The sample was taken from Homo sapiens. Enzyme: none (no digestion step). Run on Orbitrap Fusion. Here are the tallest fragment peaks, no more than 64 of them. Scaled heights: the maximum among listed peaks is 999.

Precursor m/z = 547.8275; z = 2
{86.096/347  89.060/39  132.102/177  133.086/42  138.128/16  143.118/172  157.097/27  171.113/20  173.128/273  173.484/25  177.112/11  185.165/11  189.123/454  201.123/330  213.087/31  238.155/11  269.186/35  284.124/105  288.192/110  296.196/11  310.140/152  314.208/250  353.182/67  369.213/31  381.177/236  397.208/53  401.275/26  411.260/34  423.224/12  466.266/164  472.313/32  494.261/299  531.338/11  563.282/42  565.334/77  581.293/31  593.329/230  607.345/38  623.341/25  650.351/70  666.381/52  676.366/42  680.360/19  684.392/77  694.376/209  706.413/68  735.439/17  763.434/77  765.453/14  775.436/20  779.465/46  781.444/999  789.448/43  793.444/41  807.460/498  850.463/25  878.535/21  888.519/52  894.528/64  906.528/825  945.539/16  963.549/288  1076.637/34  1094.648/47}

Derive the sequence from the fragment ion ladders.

Precursor: m/z 547.8275; charge: 2+; neutral mass: 1093.640 Da.

y-ion series, C-terminus onward, starting at 19.018 (water plus a proton):
y1 132.102: +113.084 = L/I
y2 189.123: +57.021 = G
y3 288.192: +99.069 = V
y4 401.275: +113.083 = L/I
y5 472.313: +71.038 = A
y7 684.392: +212.079 = a gap that may be D + P (this step gives no order)
y8 781.444: +97.052 = P
y9 894.528: +113.084 = L/I
Subtracting the last y ion from MH+: 200.12 = a gap that may be L/I + S, or T + V (this step gives no order)

The b series goes from the N-terminus, and its starting value is a proton (1.007):
b2 201.123: +200.116 = a gap that may be L/I + S, or T + V (this step gives no order)
b3 314.208: +113.085 = L/I
b4 411.260: +97.052 = P
b6 623.341: +212.081 = a gap that may be D + P (this step gives no order)
b7 694.376: +71.035 = A
b8 807.460: +113.084 = L/I
b9 906.528: +99.068 = V
b10 963.549: +57.021 = G
Last b ion to whole peptide (MH+, less water): 113.09 = L/I

That gives [200.116]LP[212.081]ALVGL; these steps do not settle the rest. L stands for leucine or isoleucine, which have the same mass.

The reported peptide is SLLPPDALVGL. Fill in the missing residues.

SL accounts for the 200.116 gap (calc. 200.116).
PD accounts for the 212.081 gap (calc. 212.080).
Its calculated mass is 1093.638 Da, and the precursor gives 1093.640.

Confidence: 0.99
Peaks accounted for: 132.10 [y1 +L], 189.12 [y2 +G], 288.19 [y3 +V], 401.28 [y4 +L], 472.31 [y5 +A], 684.39 [y7 +PD], 781.44 [y8 +P], 894.53 [y9 +L], 201.12 [b2 +SL], 314.21 [b3 +L], 411.26 [b4 +P], 623.34 [b6 +PD], 694.38 [b7 +A], 807.46 [b8 +L], 906.53 [b9 +V], 963.55 [b10 +G], 171.11 [y2-H2O], 666.38 [y7-H2O], 763.43 [y8-H2O], 296.20 [b3-H2O], 676.37 [b7-H2O], 789.45 [b8-H2O], 888.52 [b9-H2O], 945.54 [b10-H2O], 173.13 [a2], 779.47 [a8], 878.54 [a9], 1094.65 [p], 157.10 [internal VG], 213.09 [internal PD], 284.12 [internal PDA], 310.14 [internal PPD], 381.18 [internal PPDA], 397.21 [internal PDAL], 423.22 [internal LPPD], 494.26 [internal PPDAL], 593.33 [internal PPDALV], 86.10 [imm. L/I]